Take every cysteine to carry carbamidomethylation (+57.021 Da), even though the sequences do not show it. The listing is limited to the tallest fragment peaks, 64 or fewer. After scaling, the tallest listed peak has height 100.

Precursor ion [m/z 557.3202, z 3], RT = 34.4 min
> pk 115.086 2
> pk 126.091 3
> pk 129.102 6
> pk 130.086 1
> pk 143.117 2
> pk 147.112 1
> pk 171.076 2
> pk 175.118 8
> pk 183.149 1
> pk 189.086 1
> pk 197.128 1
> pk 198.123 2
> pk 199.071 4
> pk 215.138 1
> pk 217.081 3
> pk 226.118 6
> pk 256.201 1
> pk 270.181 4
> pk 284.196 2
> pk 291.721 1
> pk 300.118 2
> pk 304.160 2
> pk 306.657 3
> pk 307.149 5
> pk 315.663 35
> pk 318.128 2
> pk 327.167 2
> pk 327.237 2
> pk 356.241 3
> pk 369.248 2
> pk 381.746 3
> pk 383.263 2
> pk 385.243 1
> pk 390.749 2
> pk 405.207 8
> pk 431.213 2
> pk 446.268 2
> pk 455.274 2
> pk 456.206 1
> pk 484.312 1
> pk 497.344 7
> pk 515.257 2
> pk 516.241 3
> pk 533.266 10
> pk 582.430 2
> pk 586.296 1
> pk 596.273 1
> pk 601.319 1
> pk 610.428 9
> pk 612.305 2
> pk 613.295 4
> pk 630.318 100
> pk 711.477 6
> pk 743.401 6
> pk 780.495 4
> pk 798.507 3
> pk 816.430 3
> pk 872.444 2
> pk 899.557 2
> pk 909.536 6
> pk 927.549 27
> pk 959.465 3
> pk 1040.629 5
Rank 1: (+42.01)-KVVKITSEIPQTER, probability 0.98
PTMs: acetylation on the N-terminus | Chemical formula: C73H128N20O24 | Precursor error: -1.4 ppm | Protein: SAP domain-containing ribonucleoprotein (SARNP, P82979) | Position in protein: 89-102 | Taxon: Homo sapiens | Measured neutral mass: 1668.939 Da
Fragment ions: 175.118 = y1 | 304.160 = y2 | 405.207 = y3 | 533.266 = y4 | 630.318 = y5 | 315.663 = y5++ | 743.401 = y6 | 872.444 = y7 | 270.181 = b2 | 369.248 = b3 | 497.344 = b4 | 610.428 = b5 | 711.477 = b6 | 356.241 = b6++ | 798.507 = b7 | 927.549 = b8 | 1040.629 = b9 | 515.257 = y4-H2O | 516.241 = y4-NH3 | 612.305 = y5-H2O | 613.295 = y5-NH3 | 306.657 = y5-H2O++ | 307.149 = y5-NH3++ | 780.495 = b7-H2O | 390.749 = b7-H2O++ | 909.536 = b8-H2O | 455.274 = b8-H2O++ | 143.117 = a1 | 582.430 = a5 | 899.557 = a8 | 171.076 = internal TS-H2O | 189.086 = internal TS | 197.128 = internal IT-H2O | 198.123 = internal PQ-CO | 199.071 = internal SE-H2O | 215.138 = internal IT | 217.081 = internal SE | 226.118 = internal PQ | 300.118 = internal TSE-H2O | 318.128 = internal TSE | 327.167 = internal PQT | 327.237 = internal VVK | 431.213 = internal ITSE | 456.206 = internal PQTE

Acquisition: The origin of the sample is Homo sapiens. Digest: trypsin. The peptide ions were fragmented by HCD.